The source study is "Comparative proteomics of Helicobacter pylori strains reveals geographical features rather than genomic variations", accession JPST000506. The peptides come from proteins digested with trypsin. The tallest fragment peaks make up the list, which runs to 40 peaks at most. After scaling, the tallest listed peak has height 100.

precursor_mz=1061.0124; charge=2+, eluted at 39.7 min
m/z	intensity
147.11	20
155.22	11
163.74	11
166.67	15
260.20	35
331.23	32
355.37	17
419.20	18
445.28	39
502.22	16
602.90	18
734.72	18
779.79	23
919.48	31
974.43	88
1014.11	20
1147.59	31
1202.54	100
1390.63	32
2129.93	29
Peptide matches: {"RTQNASNSDLDSTTNANALK": "90%"}
Theoretical neutral mass: 2120.0094 Da; Bond coverage: 7 of 19; Neutral mass: 2120.010 Da; Order not shown by the fragments: R1-D9, L10-D11, S12-T13, T14-A16
Ion assignments: 1202.54 (b11), 974.43 (b9), 445.28 (y4), 260.20 (y2), 331.23 (y3), 1390.63 (b13), 1147.59 (y11), 919.48 (y9), 147.11 (y1)